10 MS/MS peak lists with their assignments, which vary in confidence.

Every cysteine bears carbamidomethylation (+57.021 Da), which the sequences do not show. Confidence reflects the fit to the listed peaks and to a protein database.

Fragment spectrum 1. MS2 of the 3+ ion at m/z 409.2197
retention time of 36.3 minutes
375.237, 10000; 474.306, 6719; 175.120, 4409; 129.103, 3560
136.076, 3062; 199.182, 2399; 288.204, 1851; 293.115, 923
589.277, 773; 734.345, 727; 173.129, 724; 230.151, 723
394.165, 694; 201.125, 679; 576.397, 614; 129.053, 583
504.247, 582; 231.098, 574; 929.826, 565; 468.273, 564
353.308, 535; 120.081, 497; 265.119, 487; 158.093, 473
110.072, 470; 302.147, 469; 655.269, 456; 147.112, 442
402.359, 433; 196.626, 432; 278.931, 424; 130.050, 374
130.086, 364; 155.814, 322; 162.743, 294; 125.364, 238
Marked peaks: 175.120 (y1 +R), 288.204 (y2 +L), 375.237 (y3 +S), 474.306 (y4 +V), 230.151 (b2 +TK), 158.093 (y1-17), 504.247 (b4-18), 734.345 (b6-18), 173.129 (internal SL-28), 201.125 (internal SL), 231.098 (internal ET), 265.119 (internal YE-28), 293.115 (internal YE), 394.165 (internal YET), 136.076 (imm(Y))
Possible peptides:
1. TKYETEVSLR (confidence 0.90)

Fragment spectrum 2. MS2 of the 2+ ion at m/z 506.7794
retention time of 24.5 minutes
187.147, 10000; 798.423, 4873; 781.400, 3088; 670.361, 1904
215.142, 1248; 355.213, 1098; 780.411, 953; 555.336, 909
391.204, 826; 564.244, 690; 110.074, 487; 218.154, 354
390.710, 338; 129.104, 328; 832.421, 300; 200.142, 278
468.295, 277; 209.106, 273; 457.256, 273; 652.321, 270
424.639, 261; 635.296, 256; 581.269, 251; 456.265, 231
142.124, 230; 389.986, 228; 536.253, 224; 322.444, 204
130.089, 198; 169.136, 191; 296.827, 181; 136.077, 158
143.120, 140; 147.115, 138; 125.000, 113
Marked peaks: 147.115 (y1 +K), 218.154 (y2 +A), 355.213 (y3 +H), 468.295 (y4 +L), 555.336 (y5 +S), 670.361 (y6 +D), 798.423 (y7 +Q), 215.142 (b2 +TI), 129.104 (y1-18), 130.089 (y1-17), 200.142 (y2-18), 780.411 (y7-18), 781.400 (y7-17), 390.710 (y7-18^2), 391.204 (y7-17^2), 187.147 (a2), 209.106 (internal HA), 110.074 (imm(H))
Possible peptides:
1. TIQDSLHAK (confidence 0.99)

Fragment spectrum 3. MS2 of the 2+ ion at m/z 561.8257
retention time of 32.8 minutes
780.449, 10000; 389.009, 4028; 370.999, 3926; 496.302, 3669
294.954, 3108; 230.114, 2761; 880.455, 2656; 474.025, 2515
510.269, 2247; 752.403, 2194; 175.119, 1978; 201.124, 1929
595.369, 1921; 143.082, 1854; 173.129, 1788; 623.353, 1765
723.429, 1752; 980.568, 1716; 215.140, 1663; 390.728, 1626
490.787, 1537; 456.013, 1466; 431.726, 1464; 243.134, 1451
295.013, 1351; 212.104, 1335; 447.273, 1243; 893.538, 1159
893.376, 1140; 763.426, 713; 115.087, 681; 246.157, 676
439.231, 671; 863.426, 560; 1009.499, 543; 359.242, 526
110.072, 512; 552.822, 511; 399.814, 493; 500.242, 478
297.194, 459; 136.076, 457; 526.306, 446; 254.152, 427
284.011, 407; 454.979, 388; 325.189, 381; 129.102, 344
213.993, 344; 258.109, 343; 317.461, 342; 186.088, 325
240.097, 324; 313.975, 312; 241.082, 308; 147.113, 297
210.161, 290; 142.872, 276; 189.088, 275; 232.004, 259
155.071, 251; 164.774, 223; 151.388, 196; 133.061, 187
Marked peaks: 175.119 (y1 +R), 246.157 (y2 +A), 359.242 (y3 +L), 496.302 (y4 +H), 595.369 (y5 +V), 723.429 (y6 +Q), 780.449 (y7 +G), 390.728 (y7^2), 893.538 (y8 +I), 447.273 (y8^2), 980.568 (y9 +S), 490.787 (y9^2), 526.306 (y10^2 +A), 143.082 (b2 +AA), 230.114 (b3 +S), 763.426 (y7-17), 212.104 (b3-18), 325.189 (b4-18), 510.269 (b6-18), 115.087 (a2), 552.822 (precursor-18^2), 173.129 (internal SI-28), 186.088 (internal GQ), 201.124 (internal SI), 110.072 (imm(H))
Possible peptides:
1. AASIGQVHLAR (confidence 0.99)

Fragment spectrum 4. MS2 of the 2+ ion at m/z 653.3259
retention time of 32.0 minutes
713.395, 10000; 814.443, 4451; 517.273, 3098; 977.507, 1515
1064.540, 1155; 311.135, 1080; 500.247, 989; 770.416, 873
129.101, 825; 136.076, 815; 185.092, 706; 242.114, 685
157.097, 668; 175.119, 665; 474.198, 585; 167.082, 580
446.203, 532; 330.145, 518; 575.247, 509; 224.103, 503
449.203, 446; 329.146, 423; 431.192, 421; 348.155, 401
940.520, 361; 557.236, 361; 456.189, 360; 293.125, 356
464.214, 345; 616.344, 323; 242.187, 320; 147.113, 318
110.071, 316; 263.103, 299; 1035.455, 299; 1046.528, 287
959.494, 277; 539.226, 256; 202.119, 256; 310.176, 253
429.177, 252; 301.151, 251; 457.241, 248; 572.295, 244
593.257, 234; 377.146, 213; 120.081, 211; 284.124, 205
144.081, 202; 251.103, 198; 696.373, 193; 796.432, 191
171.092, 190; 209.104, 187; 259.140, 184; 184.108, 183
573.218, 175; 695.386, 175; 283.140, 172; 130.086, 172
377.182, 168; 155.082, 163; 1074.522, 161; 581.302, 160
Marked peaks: 175.119 (y1 +R), 517.273 (y5), 616.344 (y6 +V), 713.395 (y7 +P), 814.443 (y8 +T), 977.507 (y9 +Y), 1064.540 (y10 +S), 581.302 (y11^2 +P), 242.114 (b3 +SGP), 329.146 (b4 +S), 593.257 (b6 +YT), 259.140 (y2-17), 500.247 (y5-17), 695.386 (y7-18), 696.373 (y7-17), 796.432 (y8-18), 959.494 (y9-18), 1046.528 (y10-18), 572.295 (y11-18^2), 224.103 (b3-18), 311.135 (b4-18), 474.198 (b5-18), 575.247 (b6-18), 301.151 (a4), 155.082 (internal GP), 157.097 (internal PS-28), 167.082 (internal PS-18), 185.092 (internal PS), 251.103 (internal SY), 330.145 (internal PSY-18), 348.155 (internal PSY), 449.203 (internal PSYT), 136.076 (imm(Y))
Possible peptides:
1. SGPSYTPVPGSTR (confidence 0.99)

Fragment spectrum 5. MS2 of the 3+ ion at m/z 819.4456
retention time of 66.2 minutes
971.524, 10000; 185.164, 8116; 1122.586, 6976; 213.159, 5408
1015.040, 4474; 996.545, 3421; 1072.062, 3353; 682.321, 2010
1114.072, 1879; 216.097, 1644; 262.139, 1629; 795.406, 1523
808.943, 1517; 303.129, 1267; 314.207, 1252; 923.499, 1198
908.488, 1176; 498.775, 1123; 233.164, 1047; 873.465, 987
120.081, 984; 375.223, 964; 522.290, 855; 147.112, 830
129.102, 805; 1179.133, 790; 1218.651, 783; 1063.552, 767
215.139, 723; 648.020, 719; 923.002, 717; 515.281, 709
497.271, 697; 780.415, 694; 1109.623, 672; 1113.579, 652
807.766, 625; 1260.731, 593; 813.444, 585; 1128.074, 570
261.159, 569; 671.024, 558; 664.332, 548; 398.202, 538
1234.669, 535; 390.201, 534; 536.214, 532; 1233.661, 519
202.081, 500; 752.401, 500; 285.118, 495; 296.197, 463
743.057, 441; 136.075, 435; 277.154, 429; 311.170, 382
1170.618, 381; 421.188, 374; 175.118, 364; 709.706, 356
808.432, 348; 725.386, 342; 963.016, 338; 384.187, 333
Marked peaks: 147.112 (y1 +K), 262.139 (y2 +D), 375.223 (y3 +I), 522.290 (y4 +F), 682.321 (y5 +C), 795.406 (y6 +I), 398.202 (y6^2), 908.488 (y7 +L), 1218.651 (y10 +PNV), 752.401 (y12^2 +RE), 808.943 (y13^2 +L), 873.465 (y14^2 +E), 923.002 (y15^2 +V), 971.524 (y16^2 +P), 1015.040 (y17^2 +S), 1072.062 (y18^2 +N), 1122.586 (y19^2 +T), 1179.133 (y20^2 +L), 213.159 (b2 +VL), 314.207 (b3 +T), 515.281 (b5 +NS), 1109.623 (b10), 725.386 (b13^2 +EPN), 129.102 (y1-18), 963.016 (y16-17^2), 1063.552 (y18-17^2), 1113.579 (y19-18^2), 1114.072 (y19-17^2), 1170.618 (y20-17^2), 296.197 (b3-18), 497.271 (b5-18), 185.164 (a2), 813.444 (precursor-18^3), 202.081 (internal NS), 215.139 (internal LT), 216.097 (internal TN), 233.164 (internal FI-28), 261.159 (internal FI), 285.118 (internal TNS-18), 303.129 (internal TNS), 311.170 (internal PNV), 421.188 (internal ICF), 536.214 (internal CFID), 120.081 (imm(F)), 923.499 (y15^2+i)
Possible peptides:
1. VLTNSPVELREPNVLICFIDK (confidence 0.99)

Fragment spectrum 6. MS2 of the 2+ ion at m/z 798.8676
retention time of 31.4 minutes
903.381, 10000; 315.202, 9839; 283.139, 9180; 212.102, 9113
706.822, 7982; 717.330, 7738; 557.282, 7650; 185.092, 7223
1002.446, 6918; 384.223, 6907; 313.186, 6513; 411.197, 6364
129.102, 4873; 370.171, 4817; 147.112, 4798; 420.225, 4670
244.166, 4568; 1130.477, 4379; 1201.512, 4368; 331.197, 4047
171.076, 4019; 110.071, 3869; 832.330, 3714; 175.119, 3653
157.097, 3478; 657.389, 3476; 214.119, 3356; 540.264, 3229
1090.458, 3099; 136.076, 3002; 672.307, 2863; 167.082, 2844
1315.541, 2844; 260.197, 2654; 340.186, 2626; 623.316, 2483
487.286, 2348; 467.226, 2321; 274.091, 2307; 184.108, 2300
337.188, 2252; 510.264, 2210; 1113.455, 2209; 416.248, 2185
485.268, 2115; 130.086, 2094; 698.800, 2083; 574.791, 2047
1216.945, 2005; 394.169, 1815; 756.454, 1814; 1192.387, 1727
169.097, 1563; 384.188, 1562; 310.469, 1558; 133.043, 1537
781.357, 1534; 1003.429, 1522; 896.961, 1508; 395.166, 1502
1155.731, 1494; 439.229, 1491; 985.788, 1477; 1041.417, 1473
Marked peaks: 147.112 (y1 +K), 260.197 (y2 +L), 420.225 (y3 +C), 557.282 (y4 +H), 672.307 (y5 +D), 832.330 (y6 +C), 903.381 (y7 +A), 1002.446 (y8 +V), 706.822 (y12^2), 185.092 (b2 +PS), 467.226 (b5 +PNA), 129.102 (y1-18), 130.086 (y1-17), 540.264 (y4-17), 167.082 (b2-18), 157.097 (a2), 439.229 (a5), 283.139 (internal PNA), 370.171 (internal SPNA), 411.197 (internal PNAQ), 510.264 (internal PNAQV), 110.071 (imm(H)), 133.043 (imm(C(cam)))
Possible peptides:
1. PSPNAQVACDHCLK (confidence 0.99)

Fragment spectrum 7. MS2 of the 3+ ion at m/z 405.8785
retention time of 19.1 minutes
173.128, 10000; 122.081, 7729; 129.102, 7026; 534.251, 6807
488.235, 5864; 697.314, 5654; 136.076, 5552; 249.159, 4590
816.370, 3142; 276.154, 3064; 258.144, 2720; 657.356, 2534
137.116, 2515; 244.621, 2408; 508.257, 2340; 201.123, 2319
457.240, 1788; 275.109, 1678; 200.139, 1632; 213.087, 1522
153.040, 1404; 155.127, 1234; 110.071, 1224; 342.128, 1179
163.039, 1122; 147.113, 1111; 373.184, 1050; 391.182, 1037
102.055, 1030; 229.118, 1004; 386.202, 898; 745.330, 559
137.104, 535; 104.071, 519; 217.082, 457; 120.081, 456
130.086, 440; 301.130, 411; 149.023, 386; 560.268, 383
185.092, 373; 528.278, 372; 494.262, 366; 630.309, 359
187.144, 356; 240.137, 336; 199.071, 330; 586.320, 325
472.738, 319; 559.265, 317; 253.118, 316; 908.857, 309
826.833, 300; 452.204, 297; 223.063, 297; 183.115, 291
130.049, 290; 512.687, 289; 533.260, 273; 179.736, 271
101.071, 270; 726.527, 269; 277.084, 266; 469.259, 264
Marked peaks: 147.113 (y1 +K), 276.154 (y2 +E), 391.182 (y3 +D), 488.235 (y4 +P), 244.621 (y4^2), 559.265 (y5 +A), 630.309 (y6 +A), 745.330 (y7 +D), 816.370 (y8 +A), 472.738 (y9^2 +K), 508.257 (y10^2 +A), 201.123 (b2 +SL), 586.320 (b6), 657.356 (b7 +A), 129.102 (y1-18), 130.086 (y1-17), 258.144 (y2-18), 183.115 (b2-18), 173.128 (a2), 342.128 (internal PDE), 386.202 (internal AKAD), 102.055 (imm(E))
Possible peptides:
1. SLAKADAAPDEK (confidence 0.99)

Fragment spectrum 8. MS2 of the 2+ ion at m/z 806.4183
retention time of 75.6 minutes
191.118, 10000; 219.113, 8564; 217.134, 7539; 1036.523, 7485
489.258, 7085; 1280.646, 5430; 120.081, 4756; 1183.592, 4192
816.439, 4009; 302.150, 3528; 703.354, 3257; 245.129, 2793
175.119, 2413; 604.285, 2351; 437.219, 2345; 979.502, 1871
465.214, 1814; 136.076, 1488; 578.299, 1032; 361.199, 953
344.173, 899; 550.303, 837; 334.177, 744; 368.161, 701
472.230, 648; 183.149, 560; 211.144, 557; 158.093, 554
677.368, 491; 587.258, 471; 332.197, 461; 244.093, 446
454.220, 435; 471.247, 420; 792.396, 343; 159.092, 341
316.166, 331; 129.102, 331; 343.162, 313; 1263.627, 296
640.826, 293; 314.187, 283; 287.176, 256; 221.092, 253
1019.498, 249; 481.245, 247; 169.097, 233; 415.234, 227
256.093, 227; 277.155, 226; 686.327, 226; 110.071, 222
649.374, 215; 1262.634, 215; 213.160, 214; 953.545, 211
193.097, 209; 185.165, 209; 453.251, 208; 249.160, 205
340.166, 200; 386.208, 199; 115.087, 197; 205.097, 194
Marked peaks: 175.119 (y1 +R), 361.199 (y2 +W), 489.258 (y3 +Q), 604.285 (y4 +D), 703.354 (y5 +V), 816.439 (y6 +L), 979.502 (y7 +Y), 1036.523 (y8 +G), 1183.592 (y9 +F), 1280.646 (y10 +P), 640.826 (y10^2), 219.113 (b2 +AF), 332.197 (b3 +L), 158.093 (y1-17), 344.173 (y2-17), 471.247 (y3-18), 472.230 (y3-17), 587.258 (y4-17), 686.327 (y5-17), 481.245 (y7-18^2), 1019.498 (y8-17), 1262.634 (y10-18), 1263.627 (y10-17), 314.187 (b3-18), 191.118 (a2), 183.149 (internal LP-28), 185.165 (internal LV-28), 193.097 (internal GY-28), 205.097 (internal FG), 211.144 (internal LP), 213.160 (internal LV), 217.134 (internal PF-28), 221.092 (internal GY), 244.093 (internal DQ), 245.129 (internal PF), 249.160 (internal YL-28), 277.155 (internal YL), 302.150 (internal PFG), 334.177 (internal GYL), 343.162 (internal VDQ), 368.161 (internal FGY), 415.234 (internal LPFG), 465.214 (internal PFGY), 578.299 (internal PFGYL), 677.368 (internal PFGYLV), 120.081 (imm(F)), 136.076 (imm(Y)), 159.092 (imm(W))
Possible peptides:
1. AFLPFGYLVDQWR (confidence 0.99)

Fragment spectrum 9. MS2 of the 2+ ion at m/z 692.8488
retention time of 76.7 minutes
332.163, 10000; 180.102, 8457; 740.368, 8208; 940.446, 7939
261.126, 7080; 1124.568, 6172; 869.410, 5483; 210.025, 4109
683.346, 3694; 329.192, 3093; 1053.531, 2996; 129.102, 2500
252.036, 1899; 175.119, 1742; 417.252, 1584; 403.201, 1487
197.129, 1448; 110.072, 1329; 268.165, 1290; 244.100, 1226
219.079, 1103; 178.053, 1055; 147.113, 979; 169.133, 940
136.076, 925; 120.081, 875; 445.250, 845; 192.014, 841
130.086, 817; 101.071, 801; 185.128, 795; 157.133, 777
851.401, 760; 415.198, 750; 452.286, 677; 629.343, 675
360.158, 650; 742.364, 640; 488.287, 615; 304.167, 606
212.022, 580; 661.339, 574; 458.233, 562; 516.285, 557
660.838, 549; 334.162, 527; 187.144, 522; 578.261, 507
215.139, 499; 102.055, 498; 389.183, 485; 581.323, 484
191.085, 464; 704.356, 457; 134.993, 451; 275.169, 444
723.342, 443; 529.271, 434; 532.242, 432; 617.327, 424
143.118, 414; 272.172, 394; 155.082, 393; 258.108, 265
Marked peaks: 175.119 (y1 +R), 272.172 (y2 +P), 329.192 (y3 +G), 458.233 (y4 +E), 529.271 (y5 +A), 683.346 (y7 +PG), 740.368 (y8 +G), 869.410 (y9 +E), 940.446 (y10 +A), 1053.531 (y11 +L), 1124.568 (y12 +A), 261.126 (b2 +LM[+15.9949]), 332.163 (b3 +A), 445.250 (b4 +L), 516.285 (b5 +A), 723.342 (y8-17), 851.401 (y9-18), 197.129 (b2-64), 268.165 (b3-64), 452.286 (b5-64), 304.167 (a3), 417.252 (a4), 488.287 (a5), 155.082 (internal GP), 157.133 (internal AL-28), 185.128 (internal AL), 191.085 (internal M[+15.9949]A-28), 219.079 (internal M[+15.9949]A), 258.108 (internal AEG), 403.201 (internal M[+15.9949]ALA), 102.055 (imm(E))
Possible peptides:
1. LM[+15.9949]ALAEGPGAEGPR (confidence 0.99)

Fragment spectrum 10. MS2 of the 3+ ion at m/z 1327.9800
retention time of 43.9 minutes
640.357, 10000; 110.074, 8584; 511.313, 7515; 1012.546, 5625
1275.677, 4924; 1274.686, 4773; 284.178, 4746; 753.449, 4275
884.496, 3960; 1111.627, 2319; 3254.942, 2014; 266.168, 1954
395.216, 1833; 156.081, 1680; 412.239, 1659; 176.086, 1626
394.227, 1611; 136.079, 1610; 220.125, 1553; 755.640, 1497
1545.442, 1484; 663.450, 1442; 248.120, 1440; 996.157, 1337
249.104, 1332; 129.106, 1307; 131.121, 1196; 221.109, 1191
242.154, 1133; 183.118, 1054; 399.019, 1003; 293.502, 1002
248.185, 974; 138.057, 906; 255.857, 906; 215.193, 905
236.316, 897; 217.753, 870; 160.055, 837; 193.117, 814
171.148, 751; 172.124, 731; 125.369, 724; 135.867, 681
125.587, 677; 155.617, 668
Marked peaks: none
Possible peptides:
1. [+42.0106]-CVLAGALAWALGPAGGQAARLQEECDYVQMIEVQHK (confidence 0.55)

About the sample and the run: The sample originates from Homo sapiens. MS/MS fragmentation: HCD.